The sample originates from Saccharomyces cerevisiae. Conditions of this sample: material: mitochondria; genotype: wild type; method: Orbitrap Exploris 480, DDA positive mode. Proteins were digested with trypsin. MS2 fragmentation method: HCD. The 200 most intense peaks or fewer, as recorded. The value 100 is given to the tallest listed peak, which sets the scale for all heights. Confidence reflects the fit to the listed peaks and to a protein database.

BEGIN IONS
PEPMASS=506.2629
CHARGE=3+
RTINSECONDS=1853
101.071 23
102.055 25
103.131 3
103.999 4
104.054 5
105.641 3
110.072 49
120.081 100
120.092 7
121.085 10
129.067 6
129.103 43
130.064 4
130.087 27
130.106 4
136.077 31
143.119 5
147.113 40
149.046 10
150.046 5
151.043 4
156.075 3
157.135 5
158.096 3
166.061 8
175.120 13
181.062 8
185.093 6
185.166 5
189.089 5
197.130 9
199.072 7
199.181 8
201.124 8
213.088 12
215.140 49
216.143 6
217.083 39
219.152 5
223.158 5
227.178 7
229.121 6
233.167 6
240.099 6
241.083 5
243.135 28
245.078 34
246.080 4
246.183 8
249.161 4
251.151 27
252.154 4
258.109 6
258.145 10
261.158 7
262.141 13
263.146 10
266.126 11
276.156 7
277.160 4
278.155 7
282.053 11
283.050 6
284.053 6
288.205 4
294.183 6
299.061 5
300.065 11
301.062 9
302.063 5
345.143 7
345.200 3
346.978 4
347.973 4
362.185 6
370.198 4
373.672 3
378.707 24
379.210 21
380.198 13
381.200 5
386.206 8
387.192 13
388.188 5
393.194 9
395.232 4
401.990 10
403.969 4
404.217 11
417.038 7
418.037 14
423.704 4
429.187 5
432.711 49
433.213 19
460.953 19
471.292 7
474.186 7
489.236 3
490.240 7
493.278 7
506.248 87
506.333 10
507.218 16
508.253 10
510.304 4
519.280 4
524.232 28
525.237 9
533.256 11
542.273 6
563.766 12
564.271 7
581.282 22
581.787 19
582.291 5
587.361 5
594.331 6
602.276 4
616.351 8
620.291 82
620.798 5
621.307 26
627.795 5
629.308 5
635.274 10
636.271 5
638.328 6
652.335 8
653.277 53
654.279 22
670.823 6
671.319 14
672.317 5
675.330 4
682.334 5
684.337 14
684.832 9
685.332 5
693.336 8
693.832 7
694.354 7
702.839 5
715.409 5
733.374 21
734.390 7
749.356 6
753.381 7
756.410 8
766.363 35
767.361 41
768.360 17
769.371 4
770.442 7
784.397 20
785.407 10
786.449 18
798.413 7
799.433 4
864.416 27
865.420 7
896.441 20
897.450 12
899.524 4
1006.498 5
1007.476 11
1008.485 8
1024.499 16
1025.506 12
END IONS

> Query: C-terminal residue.
Lysine, written K.

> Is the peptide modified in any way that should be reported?
Modifications to report: none.

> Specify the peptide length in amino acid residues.
Number of residues: 12.

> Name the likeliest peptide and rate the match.
LELHQYISEQEK (99%)

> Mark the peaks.
101.07 immonium Q, 102.06 immonium E, 110.07 immonium H, 129.10 y1-H2O+, 130.09 y1-NH3+, 130.11 y1-H2O+ isotope, 136.08 immonium Y, 147.11 y1+, 215.14 a2+, 216.14 a2+ isotope, 243.14 b2+, 258.15 y2-H2O+, 276.16 y2+, 345.14 SEQ internal, 379.21 LHQ internal, 386.21 y3-H2O+, 387.19 y3-NH3+, 404.22 y3+, 429.19 HQY internal, 474.19 SEQE internal, 493.28 b4+, 508.25 ELHQ internal, 533.26 y4+, 542.27 LHQY internal, 581.28 y9++, 581.79 y9++ isotope, 582.29 y9++ 2nd isotope, 602.28 y5-H2O+, 620.29 y5+, 629.31 y10-NH3++, 693.34 y11-H2O++, 693.83 y11-H2O++ isotope, 733.37 y6+, 756.41 a6+, 784.40 b6+, 785.41 b6+ isotope, 896.44 y7+, 897.45 y7+ isotope, 1007.48 y8-NH3+, 1008.49 y8-NH3+ isotope, 1024.50 y8+, 1025.51 y8+ isotope
Further peaks fit a co-eluting peptide: DEIEMSMR (2+), giving 175.12 y1+, 245.08 b2+, 393.19 y3+, 524.23 y4+, 653.28 y5+, 766.36 y6+